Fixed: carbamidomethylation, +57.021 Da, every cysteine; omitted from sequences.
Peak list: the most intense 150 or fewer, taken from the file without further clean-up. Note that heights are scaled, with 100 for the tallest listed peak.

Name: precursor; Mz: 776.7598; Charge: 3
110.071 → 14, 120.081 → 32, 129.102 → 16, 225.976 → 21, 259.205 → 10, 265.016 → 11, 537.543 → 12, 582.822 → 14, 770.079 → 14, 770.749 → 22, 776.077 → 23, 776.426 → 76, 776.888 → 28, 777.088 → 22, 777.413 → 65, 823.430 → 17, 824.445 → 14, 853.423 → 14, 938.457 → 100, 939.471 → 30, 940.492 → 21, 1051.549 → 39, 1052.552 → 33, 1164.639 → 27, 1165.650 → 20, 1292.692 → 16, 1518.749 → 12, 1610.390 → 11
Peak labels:
823.430,y7
938.457,y8 +N(deam)
1051.549,y9 +L
1292.692,y11 +QL
824.445,b7
1164.639,b10 +LVQ
582.822,b10 2+
770.749,precursor-H2O 3+
120.081,Imm-F
1052.552,y9 iso1
1165.650,b10 iso1
Possible peptides:
1. PKPDLLCLVQLLN(deam)GTIETFR: fairly high
Mods: deamidation on N13 | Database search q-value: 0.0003 | From protein: protein-tyrosine-phosphatase (ptpn3, A0A8D3B8E4) | Position in protein: 2-21 | Taxon: Scophthalmus maximus

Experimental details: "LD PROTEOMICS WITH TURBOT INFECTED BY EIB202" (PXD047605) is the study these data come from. Sample organism: Scophthalmus maximus. The sample: material: liver lipid droplets; time: 48 hours post-injection; treatment: PBS injection (control). Proteolysis: trypsin. Spectra were recorded on Q Exactive HF using HCD fragmentation.